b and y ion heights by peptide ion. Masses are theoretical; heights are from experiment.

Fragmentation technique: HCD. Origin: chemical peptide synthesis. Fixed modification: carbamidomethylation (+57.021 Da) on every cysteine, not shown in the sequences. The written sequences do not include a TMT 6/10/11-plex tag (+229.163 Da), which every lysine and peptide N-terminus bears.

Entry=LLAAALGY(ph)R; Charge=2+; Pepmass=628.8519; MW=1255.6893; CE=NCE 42
# M/Z,Intensity,Ion
175.119,60,y1
343.254,100,b1
418.149,6,y2
456.338,51,b2
475.170,18,y3
527.375,49,b3
588.254,16,y4
598.413,61,b4
659.291,24,y5
669.450,52,b5
730.328,24,y6
782.534,8,b6
801.365,35,y7
839.555,11,b7
914.450,33,y8
END

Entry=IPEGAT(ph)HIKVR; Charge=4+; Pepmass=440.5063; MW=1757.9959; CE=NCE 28
# M/Z,Intensity,Ion
175.119,11,y1
274.187,3,y2
294.534,15,y5+++
316.226,12,y3++
343.254,100,b1
372.768,37,y4++
397.558,20,y8+++
472.924,7,y10+++
531.805,3,y6++
567.323,3,y7++
569.350,29,b3
595.834,20,y8++
626.371,37,b4
697.408,7,b5
END

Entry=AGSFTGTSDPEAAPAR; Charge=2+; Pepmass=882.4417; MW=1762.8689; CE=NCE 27
# M/Z,Intensity,Ion
175.119,3,y1
301.207,4,b1
343.209,3,y3
358.229,2,b2
414.246,2,y4
445.261,3,b3
485.283,9,y5
592.329,3,b4
693.377,4,b5
711.378,100,y7
750.398,2,b6
826.405,1,y8
851.446,3,b7
913.437,1,y9
938.478,2,b8
1053.505,83,b9
1071.506,3,y11
1172.554,3,y12
1279.600,5,b11
1319.623,1,y13
1350.637,2,b12
1421.675,5,b13
1463.676,3,y15
1589.765,1,b15
END

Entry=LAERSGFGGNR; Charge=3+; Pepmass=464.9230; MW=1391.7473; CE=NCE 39
# M/Z,Intensity,Ion
175.119,100,y1
275.640,6,y5++
289.162,5,y2
343.254,35,b1
346.183,14,y3
350.221,35,b4++
393.737,5,b5++
403.205,86,y4
414.291,48,b2
422.248,12,b6++
425.718,31,y8++
495.782,11,b7++
524.293,58,b8++
525.757,27,y10++
543.334,46,b3
550.273,30,y5
552.804,44,b9++
607.295,43,y6
609.825,66,b10++
694.327,54,y7
END

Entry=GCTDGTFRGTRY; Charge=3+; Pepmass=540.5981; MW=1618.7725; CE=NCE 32
# M/Z,Intensity,Ion
182.081,4,y1
287.192,2,b1
400.214,1,y6++
447.222,5,b2
479.249,100,y8++
496.251,11,y4
536.762,1,y9++
548.270,5,b3
562.771,3,b8++
587.286,1,y10++
641.806,4,b10++
663.297,67,b4
667.301,2,y11++
720.318,8,b5
821.366,6,b6
END

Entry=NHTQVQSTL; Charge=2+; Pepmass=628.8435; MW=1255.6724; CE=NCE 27
# M/Z,Intensity,Ion
132.102,1,y1
233.150,9,y2
320.182,6,y3
344.213,3,b1
355.693,21,b4++
405.227,31,b5++
448.240,14,y4
457.241,1,y8++
469.256,100,b6++
481.272,9,b2
512.772,43,b7++
547.309,3,y5
563.296,16,b8++
582.320,8,b3
675.367,2,y6
710.378,18,b4
809.447,34,b5
937.505,16,b6
1024.537,3,b7
END

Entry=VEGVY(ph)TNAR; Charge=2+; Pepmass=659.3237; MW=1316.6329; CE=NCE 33
# M/Z,Intensity,Ion
175.119,90,y1
246.156,39,y2
329.239,100,b1
360.199,10,y3
458.281,75,b2
461.247,7,y4
515.303,18,b3
614.371,45,b4
704.276,9,y5
857.401,15,b5
860.366,33,y7
958.448,5,b6
989.409,15,y8
1072.491,14,b7
1143.528,16,b8
END

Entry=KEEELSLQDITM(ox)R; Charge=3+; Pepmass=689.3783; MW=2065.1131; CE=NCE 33
# M/Z,Intensity,Ion
175.119,15,y1
294.218,5,b1++
358.739,13,b2++
423.202,3,y3
423.260,20,b3++
487.782,46,b4++
536.286,16,y4
544.324,27,b5++
587.840,41,b6++
644.382,25,b7++
651.313,5,y5
708.411,22,b8++
765.924,100,b9++
779.372,5,y6
822.466,11,b10++
845.513,1,b3
872.990,6,b11++
892.456,2,y7
946.508,3,b12++
974.556,3,b4
979.488,3,y8
1087.640,2,b5
1092.572,2,y9
1174.672,2,b6
END

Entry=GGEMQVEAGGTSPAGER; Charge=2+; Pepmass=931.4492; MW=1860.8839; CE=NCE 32
# M/Z,Intensity,Ion
175.119,76,y1
287.192,22,b1
304.162,4,y2
344.213,12,b2
361.183,12,y3
432.220,4,y4
473.256,79,b3
516.241,7,y11++
529.273,40,y5
604.296,46,b4
616.305,19,y6
717.353,8,y7
732.355,86,b5
774.374,14,y8
831.423,100,b6
902.433,97,y10
960.466,87,b7
1031.475,96,y11
1088.524,17,b9
1130.544,38,y12
1145.546,13,b10
1246.594,20,b11
1258.602,24,y13
1333.625,31,b12
1389.643,33,y14
1501.715,7,b14
1558.737,3,b15
1575.707,11,y16
1687.780,21,b16
END

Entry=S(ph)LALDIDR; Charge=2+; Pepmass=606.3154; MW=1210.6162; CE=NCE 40
# M/Z,Intensity,Ion
175.119,100,y1
290.146,5,y2
397.169,11,b1
403.230,64,y3
510.253,2,b2
518.257,6,y4
581.290,10,b3
631.341,5,y5
694.374,3,b4
702.378,7,y6
809.401,9,b5
815.462,8,y7
1037.512,1,b7
END

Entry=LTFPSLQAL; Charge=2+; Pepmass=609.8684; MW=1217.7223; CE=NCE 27
# M/Z,Intensity,Ion
132.102,16,y1
203.139,41,y2
331.198,17,y3
343.254,6,b1
444.282,15,y4
591.370,73,b3
628.366,9,y6
775.455,93,b5
888.539,100,b6
1016.598,50,b7
1087.635,6,b8
END

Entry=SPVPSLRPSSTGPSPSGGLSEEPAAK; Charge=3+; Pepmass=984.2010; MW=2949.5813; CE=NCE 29
# M/Z,Intensity,Ion
308.205,6,y4++
317.202,77,b1
376.276,36,y1
414.255,2,b2
437.248,4,y6++
447.313,22,y2
483.800,9,b7++
513.323,39,b3
518.350,7,y3
575.843,2,b9++
610.376,1,b4
615.403,100,y4
619.359,3,b10++
669.883,3,b11++
686.370,9,y12++
697.408,3,b5
698.393,5,b12++
744.445,20,y5
746.920,2,b13++
778.412,4,y14++
790.436,10,b14++
806.923,3,y15++
810.492,5,b6
838.962,2,b15++
857.446,1,y16++
873.488,10,y6
882.478,4,b16++
910.989,5,b17++
939.500,9,b18++
960.520,26,y7
966.593,4,b7
993.005,2,y19++
996.042,9,b19++
1039.558,6,b20++
1071.055,3,y20++
1073.604,4,y8
1104.079,12,b21++
1130.625,5,y9
1168.600,25,b22++
1171.114,1,y22++
1187.647,7,y10
1217.127,2,b23++
1219.640,21,y23++
1252.645,4,b24++
1269.174,1,y24++
1274.679,6,y11
1288.164,4,b25++
1317.700,27,y25++
1338.758,2,b11
1371.732,11,y12
1395.779,3,b12
1458.764,2,y13
1555.817,2,y14
1579.864,4,b14
1612.838,3,y15
END

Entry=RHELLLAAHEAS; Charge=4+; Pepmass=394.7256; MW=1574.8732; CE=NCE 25
# M/Z,Intensity,Ion
106.050,13,y1
177.087,1,y2
255.824,1,b4+++
293.135,1,y6++
326.690,15,b3++
383.232,38,b4++
424.258,20,b9+++
439.774,100,b5++
443.188,5,y4
467.272,28,b10+++
490.951,17,b11+++
496.316,29,b6++
514.226,7,y5
531.835,8,b7++
567.353,29,b8++
585.263,16,y6
635.883,3,b9++
698.347,2,y7
765.457,1,b4
END

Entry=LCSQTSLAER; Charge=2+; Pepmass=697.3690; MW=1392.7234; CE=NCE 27
# M/Z,Intensity,Ion
175.119,100,y1
304.162,5,y2
343.254,57,b1
375.199,6,y3
488.283,3,y4
503.285,12,b2
575.315,6,y5
590.317,6,b3
676.362,25,y6
718.376,9,b4
804.421,4,y7
819.423,6,b5
891.453,8,y8
906.455,9,b6
1019.539,7,b7
1051.484,20,y9
1090.576,8,b8
1219.619,15,b9
END